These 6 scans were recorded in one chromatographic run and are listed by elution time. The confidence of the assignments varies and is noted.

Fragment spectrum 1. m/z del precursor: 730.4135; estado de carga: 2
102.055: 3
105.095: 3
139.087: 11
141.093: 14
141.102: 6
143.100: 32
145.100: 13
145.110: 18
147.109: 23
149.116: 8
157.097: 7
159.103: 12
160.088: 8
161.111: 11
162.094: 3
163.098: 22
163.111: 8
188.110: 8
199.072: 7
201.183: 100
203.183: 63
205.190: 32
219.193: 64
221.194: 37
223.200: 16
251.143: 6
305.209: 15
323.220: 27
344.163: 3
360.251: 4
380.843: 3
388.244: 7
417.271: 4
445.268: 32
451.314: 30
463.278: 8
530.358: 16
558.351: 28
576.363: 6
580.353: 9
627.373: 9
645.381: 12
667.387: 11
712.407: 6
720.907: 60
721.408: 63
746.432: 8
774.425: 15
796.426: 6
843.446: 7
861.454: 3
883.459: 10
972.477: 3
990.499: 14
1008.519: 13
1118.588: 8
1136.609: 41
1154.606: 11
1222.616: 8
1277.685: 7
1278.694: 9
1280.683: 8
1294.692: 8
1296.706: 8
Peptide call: (+304.21)-TGLSESEK(+304.21) with an M+1 precursor [almost certain]
Fragment ions:
102.055: 3 = imm. E
105.095: 3 = ?
139.087: 11 = ?
141.093: 14 = ?
141.102: 6 = ?
143.100: 32 = ?
145.100: 13 = ?
145.110: 18 = ?
147.109: 23 = ?
149.116: 8 = ?
157.097: 7 = ?
159.103: 12 = ?
160.088: 8 = ?
161.111: 11 = ?
162.094: 3 = ?
163.098: 22 = ?
163.111: 8 = ?
188.110: 8 = ?
199.072: 7 = ?
201.183: 100 = ?
203.183: 63 = ?
205.190: 32 = ?
219.193: 64 = ?
221.194: 37 = ?
223.200: 16 = ?
251.143: 6 = ?
305.209: 15 = cleaved tag
323.220: 27 = ?
344.163: 3 = ?
360.251: 4 = ?
380.843: 3 = ?
388.244: 7 = ?
417.271: 4 = ?
445.268: 32 = b2-H2O+
451.314: 30 = y1+
463.278: 8 = b2+
530.358: 16 = ?
558.351: 28 = b3-H2O+
576.363: 6 = b3+
580.353: 9 = y2+
627.373: 9 = ?
645.381: 12 = b4-H2O+
667.387: 11 = y3+
712.407: 6 = ?
720.907: 60 = precursor-H2O++
721.408: 63 = precursor-H2O++ iso1
746.432: 8 = ?
774.425: 15 = b5-H2O+
796.426: 6 = y4+
843.446: 7 = ?
861.454: 3 = b6-H2O+
883.459: 10 = y5+
972.477: 3 = ?
990.499: 14 = b7-H2O+
1008.519: 13 = ?
1118.588: 8 = ?
1136.609: 41 = ?
1154.606: 11 = ?
1222.616: 8 = ?
1277.685: 7 = ?
1278.694: 9 = ?
1280.683: 8 = ?
1294.692: 8 = ?
1296.706: 8 = ?

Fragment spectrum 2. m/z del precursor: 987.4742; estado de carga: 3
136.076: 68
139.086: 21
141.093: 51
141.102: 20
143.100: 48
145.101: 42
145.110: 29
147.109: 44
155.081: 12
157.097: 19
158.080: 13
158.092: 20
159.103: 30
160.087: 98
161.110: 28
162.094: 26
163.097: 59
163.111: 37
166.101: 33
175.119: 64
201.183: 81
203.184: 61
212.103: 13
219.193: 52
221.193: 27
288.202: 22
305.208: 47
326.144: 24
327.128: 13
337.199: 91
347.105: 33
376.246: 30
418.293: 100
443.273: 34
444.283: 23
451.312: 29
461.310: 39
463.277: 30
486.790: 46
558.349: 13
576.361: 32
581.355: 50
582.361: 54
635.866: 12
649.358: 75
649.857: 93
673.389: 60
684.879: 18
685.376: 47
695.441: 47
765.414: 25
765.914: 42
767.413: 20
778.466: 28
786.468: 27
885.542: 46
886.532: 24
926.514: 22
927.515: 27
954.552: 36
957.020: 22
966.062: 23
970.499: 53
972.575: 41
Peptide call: (+304.21)-RPDIVSPGGNAYGEEM(+15.99)TATC(+57.02)LRDM [more likely than not]
Fragment ions:
136.076: 68 = imm. Y
139.086: 21 = ?
141.093: 51 = ?
141.102: 20 = ?
143.100: 48 = ?
145.101: 42 = ?
145.110: 29 = ?
147.109: 44 = ?
155.081: 12 = ?
157.097: 19 = ?
158.080: 13 = ?
158.092: 20 = ?
159.103: 30 = ?
160.087: 98 = ?
161.110: 28 = ?
162.094: 26 = ?
163.097: 59 = ?
163.111: 37 = ?
166.101: 33 = ?
175.119: 64 = ?
201.183: 81 = ?
203.184: 61 = ?
212.103: 13 = int(PGG)
219.193: 52 = ?
221.193: 27 = ?
288.202: 22 = ?
305.208: 47 = cleaved tag
326.144: 24 = int(PGGN)
327.128: 13 = ?
337.199: 91 = b3++
347.105: 33 = ?
376.246: 30 = ?
418.293: 100 = ?
443.273: 34 = b5++
444.283: 23 = ?
451.312: 29 = ?
461.310: 39 = b1+
463.277: 30 = ?
486.790: 46 = b6++
558.349: 13 = ?
576.361: 32 = ?
581.355: 50 = ?
582.361: 54 = ?
635.866: 12 = ?
649.358: 75 = b10++
649.857: 93 = b10++ iso1
673.389: 60 = b3+
684.879: 18 = b11++
685.376: 47 = ?
695.441: 47 = ?
765.414: 25 = ?
765.914: 42 = ?
767.413: 20 = ?
778.466: 28 = ?
786.468: 27 = b4+
885.542: 46 = b5+
886.532: 24 = ?
926.514: 22 = ?
927.515: 27 = ?
954.552: 36 = ?
957.020: 22 = ?
966.062: 23 = ?
970.499: 53 = ?
972.575: 41 = b6+

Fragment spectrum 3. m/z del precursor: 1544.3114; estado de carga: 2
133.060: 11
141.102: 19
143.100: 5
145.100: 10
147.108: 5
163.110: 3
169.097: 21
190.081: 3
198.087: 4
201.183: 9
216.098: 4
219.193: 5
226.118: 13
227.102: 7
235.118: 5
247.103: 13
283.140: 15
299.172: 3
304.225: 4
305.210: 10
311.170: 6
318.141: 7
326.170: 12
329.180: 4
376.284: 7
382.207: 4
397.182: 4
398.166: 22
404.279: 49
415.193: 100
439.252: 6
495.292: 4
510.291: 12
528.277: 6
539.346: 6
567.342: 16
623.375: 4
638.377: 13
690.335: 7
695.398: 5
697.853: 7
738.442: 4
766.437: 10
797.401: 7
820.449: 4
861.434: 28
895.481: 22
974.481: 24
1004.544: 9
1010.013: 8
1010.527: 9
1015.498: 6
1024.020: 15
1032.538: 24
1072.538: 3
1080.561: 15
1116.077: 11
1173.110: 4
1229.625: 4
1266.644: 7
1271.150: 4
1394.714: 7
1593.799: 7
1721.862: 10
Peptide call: (+304.21)-VYAGAEHPHQAQQPEVLAINTIPAGGN with an M+1 precursor [almost certain]
Fragment ions:
133.060: 11 = y1+
141.102: 19 = int(PA-CO)
143.100: 5 = ?
145.100: 10 = ?
147.108: 5 = ?
163.110: 3 = ?
169.097: 21 = int(PA)
190.081: 3 = y2+
198.087: 4 = int(NT-H2O)
201.183: 9 = ?
216.098: 4 = int(NT)
219.193: 5 = ?
226.118: 13 = int(QP)
227.102: 7 = int(PE)
235.118: 5 = int(HP)
247.103: 13 = y3+
283.140: 15 = int(PAGG)
299.172: 3 = int(AIN)
304.225: 4 = ?
305.210: 10 = cleaved tag
311.170: 6 = int(INT-H2O)
318.141: 7 = y4+
326.170: 12 = int(PEV)
329.180: 4 = int(INT)
376.284: 7 = a1+
382.207: 4 = ?
397.182: 4 = ?
398.166: 22 = y5-NH3+
404.279: 49 = b1+
415.193: 100 = y5+
439.252: 6 = int(PEVL)
495.292: 4 = ?
510.291: 12 = int(PEVLA)
528.277: 6 = y6+
539.346: 6 = a2+
567.342: 16 = b2+
623.375: 4 = int(PEVLAI)
638.377: 13 = b3+
690.335: 7 = int(PHQAQQ)
695.398: 5 = b4+
697.853: 7 = ?
738.442: 4 = a5+
766.437: 10 = b5+
797.401: 7 = ?
820.449: 4 = ?
861.434: 28 = b13++
895.481: 22 = b6+
974.481: 24 = b15++
1004.544: 9 = a7+
1010.013: 8 = ?
1010.527: 9 = ?
1015.498: 6 = b16-NH3++
1024.020: 15 = b16++
1032.538: 24 = b7+
1072.538: 3 = ?
1080.561: 15 = b17++
1116.077: 11 = b18++
1173.110: 4 = ?
1229.625: 4 = b20++
1266.644: 7 = b9+
1271.150: 4 = b21-H2O++
1394.714: 7 = b10+
1593.799: 7 = b12+
1721.862: 10 = b13+

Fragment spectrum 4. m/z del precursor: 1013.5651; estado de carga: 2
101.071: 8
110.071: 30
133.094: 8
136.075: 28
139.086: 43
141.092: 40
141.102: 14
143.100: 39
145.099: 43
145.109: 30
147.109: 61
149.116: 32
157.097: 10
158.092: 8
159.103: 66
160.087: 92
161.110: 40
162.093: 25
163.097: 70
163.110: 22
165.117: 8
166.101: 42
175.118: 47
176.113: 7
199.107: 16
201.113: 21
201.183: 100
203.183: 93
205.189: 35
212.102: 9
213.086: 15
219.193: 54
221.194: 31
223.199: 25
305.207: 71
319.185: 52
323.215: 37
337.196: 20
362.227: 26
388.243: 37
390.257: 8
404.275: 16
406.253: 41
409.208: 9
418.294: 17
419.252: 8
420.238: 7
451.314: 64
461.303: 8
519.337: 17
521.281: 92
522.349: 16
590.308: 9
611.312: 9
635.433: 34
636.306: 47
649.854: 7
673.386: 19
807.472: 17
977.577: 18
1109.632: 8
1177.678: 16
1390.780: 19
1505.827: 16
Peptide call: (+304.21)-TN(+0.98)N(+0.98)NVSLGLGDLAK(+304.21) [highly likely]
Fragment ions:
101.071: 8 = ?
110.071: 30 = ?
133.094: 8 = ?
136.075: 28 = ?
139.086: 43 = ?
141.092: 40 = ?
141.102: 14 = ?
143.100: 39 = ?
145.099: 43 = ?
145.109: 30 = ?
147.109: 61 = ?
149.116: 32 = ?
157.097: 10 = ?
158.092: 8 = ?
159.103: 66 = ?
160.087: 92 = ?
161.110: 40 = ?
162.093: 25 = ?
163.097: 70 = ?
163.110: 22 = ?
165.117: 8 = ?
166.101: 42 = ?
175.118: 47 = ?
176.113: 7 = ?
199.107: 16 = ?
201.113: 21 = ?
201.183: 100 = ?
203.183: 93 = ?
205.189: 35 = ?
212.102: 9 = ?
213.086: 15 = ?
219.193: 54 = ?
221.194: 31 = ?
223.199: 25 = ?
305.207: 71 = cleaved tag
319.185: 52 = ?
323.215: 37 = ?
337.196: 20 = ?
362.227: 26 = ?
388.243: 37 = ?
390.257: 8 = ?
404.275: 16 = ?
406.253: 41 = b1+
409.208: 9 = ?
418.294: 17 = ?
419.252: 8 = ?
420.238: 7 = ?
451.314: 64 = y1+
461.303: 8 = ?
519.337: 17 = ?
521.281: 92 = b2+
522.349: 16 = y2+
590.308: 9 = ?
611.312: 9 = ?
635.433: 34 = y3+
636.306: 47 = b3+
649.854: 7 = ?
673.386: 19 = ?
807.472: 17 = y5+
977.577: 18 = y7+
1109.632: 8 = ?
1177.678: 16 = ?
1390.780: 19 = ?
1505.827: 16 = y12+

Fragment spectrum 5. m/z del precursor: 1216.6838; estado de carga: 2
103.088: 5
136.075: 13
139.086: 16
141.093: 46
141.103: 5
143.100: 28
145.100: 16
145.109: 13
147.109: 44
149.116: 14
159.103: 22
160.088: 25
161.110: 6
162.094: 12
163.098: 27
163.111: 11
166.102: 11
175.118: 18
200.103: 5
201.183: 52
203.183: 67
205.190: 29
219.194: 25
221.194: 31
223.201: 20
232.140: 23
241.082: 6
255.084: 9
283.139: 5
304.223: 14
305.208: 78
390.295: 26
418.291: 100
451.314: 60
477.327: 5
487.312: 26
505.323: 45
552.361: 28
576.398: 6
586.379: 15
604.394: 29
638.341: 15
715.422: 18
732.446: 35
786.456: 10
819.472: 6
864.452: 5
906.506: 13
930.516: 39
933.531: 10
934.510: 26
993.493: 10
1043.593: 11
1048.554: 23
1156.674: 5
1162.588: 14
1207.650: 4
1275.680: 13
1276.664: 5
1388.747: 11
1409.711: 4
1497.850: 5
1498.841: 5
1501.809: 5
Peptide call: (+304.21)-ISVQSN(+0.98)NNLLIGSAYTK(+304.21) with an M+1 precursor [highly likely]
Fragment ions:
103.088: 5 = ?
136.075: 13 = imm. Y
139.086: 16 = ?
141.093: 46 = ?
141.103: 5 = ?
143.100: 28 = ?
145.100: 16 = ?
145.109: 13 = ?
147.109: 44 = ?
149.116: 14 = ?
159.103: 22 = ?
160.088: 25 = ?
161.110: 6 = ?
162.094: 12 = ?
163.098: 27 = ?
163.111: 11 = ?
166.102: 11 = ?
175.118: 18 = ?
200.103: 5 = ?
201.183: 52 = ?
203.183: 67 = ?
205.190: 29 = ?
219.194: 25 = ?
221.194: 31 = ?
223.201: 20 = ?
232.140: 23 = ?
241.082: 6 = ?
255.084: 9 = ?
283.139: 5 = ?
304.223: 14 = ?
305.208: 78 = cleaved tag
390.295: 26 = a1+
418.291: 100 = b1+
451.314: 60 = y1+
477.327: 5 = a2+
487.312: 26 = b2-H2O+
505.323: 45 = b2+
552.361: 28 = y2+
576.398: 6 = a3+
586.379: 15 = b3-H2O+
604.394: 29 = b3+
638.341: 15 = ?
715.422: 18 = y3+
732.446: 35 = b4+
786.456: 10 = y4+
819.472: 6 = b5+
864.452: 5 = ?
906.506: 13 = a6+
930.516: 39 = y6+
933.531: 10 = ?
934.510: 26 = b6+
993.493: 10 = ?
1043.593: 11 = y7+
1048.554: 23 = b7+
1156.674: 5 = y8+
1162.588: 14 = b8+
1207.650: 4 = precursor-NH3++
1275.680: 13 = b9+
1276.664: 5 = ?
1388.747: 11 = b10+
1409.711: 4 = ?
1497.850: 5 = y11+
1498.841: 5 = y11+ iso1
1501.809: 5 = ?

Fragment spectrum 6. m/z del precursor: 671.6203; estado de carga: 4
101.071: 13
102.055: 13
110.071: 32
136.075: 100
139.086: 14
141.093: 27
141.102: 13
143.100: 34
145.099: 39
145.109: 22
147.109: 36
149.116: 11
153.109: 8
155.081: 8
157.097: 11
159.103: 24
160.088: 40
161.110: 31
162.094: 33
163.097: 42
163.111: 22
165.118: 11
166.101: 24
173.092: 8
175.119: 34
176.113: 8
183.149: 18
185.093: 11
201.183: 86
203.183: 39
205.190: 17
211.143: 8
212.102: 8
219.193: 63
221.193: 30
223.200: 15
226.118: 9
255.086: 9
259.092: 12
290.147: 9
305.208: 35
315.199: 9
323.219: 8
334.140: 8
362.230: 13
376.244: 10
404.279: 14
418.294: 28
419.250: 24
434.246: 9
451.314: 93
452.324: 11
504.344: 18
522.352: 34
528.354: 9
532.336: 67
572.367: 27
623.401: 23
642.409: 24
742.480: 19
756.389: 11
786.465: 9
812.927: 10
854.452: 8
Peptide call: (+304.21)-GGIPIPTDHFN(+0.98)GITTAYTAK(+304.21) [highly likely]
Fragment ions:
101.071: 13 = ?
102.055: 13 = ?
110.071: 32 = imm. H
136.075: 100 = imm. Y
139.086: 14 = ?
141.093: 27 = ?
141.102: 13 = ?
143.100: 34 = ?
145.099: 39 = ?
145.109: 22 = ?
147.109: 36 = ?
149.116: 11 = ?
153.109: 8 = ?
155.081: 8 = ?
157.097: 11 = ?
159.103: 24 = ?
160.088: 40 = ?
161.110: 31 = ?
162.094: 33 = ?
163.097: 42 = ?
163.111: 22 = ?
165.118: 11 = ?
166.101: 24 = ?
173.092: 8 = ?
175.119: 34 = ?
176.113: 8 = ?
183.149: 18 = ?
185.093: 11 = ?
201.183: 86 = ?
203.183: 39 = ?
205.190: 17 = ?
211.143: 8 = ?
212.102: 8 = ?
219.193: 63 = ?
221.193: 30 = ?
223.200: 15 = ?
226.118: 9 = ?
255.086: 9 = ?
259.092: 12 = ?
290.147: 9 = ?
305.208: 35 = cleaved tag
315.199: 9 = ?
323.219: 8 = ?
334.140: 8 = ?
362.230: 13 = b1+
376.244: 10 = ?
404.279: 14 = ?
418.294: 28 = ?
419.250: 24 = b2+
434.246: 9 = ?
451.314: 93 = y1+
452.324: 11 = ?
504.344: 18 = a3+
522.352: 34 = y2+
528.354: 9 = ?
532.336: 67 = b3+
572.367: 27 = ?
623.401: 23 = y3+
642.409: 24 = ?
742.480: 19 = b5+
756.389: 11 = b12++
786.465: 9 = y4+
812.927: 10 = b13++
854.452: 8 = b14-H2O++

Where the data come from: Source species: Microcystis aeruginosa. Experimental condition: strain: FACHB-905; material: cells; medium: BG-11 with varied phosphorus; time: 7 days; mixed conditions: phosphorus 5.4 mg/L (2 replicates), 0.054 mg/L (3 replicates), 0 mg/L (3 replicates); fraction: SCX fraction 9. Cleaved with trypsin. Peptides were fragmented with HCD and the spectra were recorded on Q Exactive HF.